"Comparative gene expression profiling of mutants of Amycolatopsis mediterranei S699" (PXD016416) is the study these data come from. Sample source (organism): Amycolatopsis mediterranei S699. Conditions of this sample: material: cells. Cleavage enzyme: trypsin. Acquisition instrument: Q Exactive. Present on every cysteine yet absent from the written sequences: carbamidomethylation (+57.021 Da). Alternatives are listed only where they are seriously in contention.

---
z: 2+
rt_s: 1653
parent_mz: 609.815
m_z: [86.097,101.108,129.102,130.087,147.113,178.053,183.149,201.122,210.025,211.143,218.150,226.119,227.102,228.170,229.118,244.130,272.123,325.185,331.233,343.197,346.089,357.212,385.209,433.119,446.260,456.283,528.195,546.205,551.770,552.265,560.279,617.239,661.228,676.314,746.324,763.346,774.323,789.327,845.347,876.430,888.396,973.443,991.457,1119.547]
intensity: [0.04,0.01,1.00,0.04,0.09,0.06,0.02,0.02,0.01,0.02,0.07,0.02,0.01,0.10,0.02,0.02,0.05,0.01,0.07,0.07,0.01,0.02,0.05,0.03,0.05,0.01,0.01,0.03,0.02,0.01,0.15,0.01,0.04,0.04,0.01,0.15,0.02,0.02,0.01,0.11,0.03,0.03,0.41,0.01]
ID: VKDLSDDDLAK - very high, 99%
Modifications: none; Calculated monoisotopic mass: 1217.6139 Da; Matched intensity: 88%; Bonds covered: 9 of 10; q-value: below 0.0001; Protein's organism: Amycolatopsis mediterranei; Observed mass: 1217.615 Da; Residues the ladder does not order: none
Fragment ions: 86.10 -> imm(L/I); 101.11 -> imm(K); 129.10 -> y1-H2O; 130.09 -> y1-NH3; 147.11 -> y1; 201.12 -> y2-NH3; 211.14 -> b2-NH3; 218.15 -> y2; 228.17 -> b2; 229.12 -> internal DL; 244.13 -> internal KD; 325.19 -> b3-H2O; 331.23 -> y3; 343.20 -> b3; 346.09 -> internal DDD; 357.21 -> internal KDL; 433.12 -> internal SDDD; 446.26 -> y4; 456.28 -> b4; 551.77 -> y10-NH3^2; 560.28 -> y10^2; 676.31 -> y6; 746.32 -> y7-NH3; 763.35 -> y7; 876.43 -> y8; 888.40 -> b8; 973.44 -> y9-H2O; 991.46 -> y9; 1119.55 -> y10